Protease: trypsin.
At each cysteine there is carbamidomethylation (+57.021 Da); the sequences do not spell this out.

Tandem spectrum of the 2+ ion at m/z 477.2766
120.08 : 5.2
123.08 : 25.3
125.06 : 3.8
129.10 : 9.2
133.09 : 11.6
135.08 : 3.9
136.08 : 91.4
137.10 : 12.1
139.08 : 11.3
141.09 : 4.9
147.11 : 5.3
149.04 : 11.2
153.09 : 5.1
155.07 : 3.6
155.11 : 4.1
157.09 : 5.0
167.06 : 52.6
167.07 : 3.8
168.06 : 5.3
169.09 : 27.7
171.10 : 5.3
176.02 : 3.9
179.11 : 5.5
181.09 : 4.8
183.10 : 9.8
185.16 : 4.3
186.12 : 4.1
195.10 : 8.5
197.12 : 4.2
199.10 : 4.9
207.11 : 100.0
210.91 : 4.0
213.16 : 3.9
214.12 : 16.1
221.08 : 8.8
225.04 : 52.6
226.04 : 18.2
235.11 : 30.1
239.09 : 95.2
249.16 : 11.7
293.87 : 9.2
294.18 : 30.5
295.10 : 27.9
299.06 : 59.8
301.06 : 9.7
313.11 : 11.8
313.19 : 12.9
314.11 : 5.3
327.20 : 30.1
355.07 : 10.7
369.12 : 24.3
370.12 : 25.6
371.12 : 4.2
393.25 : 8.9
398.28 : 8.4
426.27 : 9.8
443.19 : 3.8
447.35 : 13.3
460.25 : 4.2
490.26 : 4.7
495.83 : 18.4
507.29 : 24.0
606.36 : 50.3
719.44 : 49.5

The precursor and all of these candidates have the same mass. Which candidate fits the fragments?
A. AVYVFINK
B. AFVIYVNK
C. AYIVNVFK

AYIVNVFK, option C. Count of matched b and y ions: 1 for A, 1 for B and 7 for C.

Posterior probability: 0.99
Annotated peaks:
y1 147.11
y2 294.18
y3 393.25
y4 507.29
y5 606.36
y6 719.44
b2 235.11
y1-H2O 129.10
y4-NH3 490.26
a2 207.11
VNV internal 313.19
IVN internal 327.20
IVNV internal 426.27
imm F 120.08
imm Y 136.08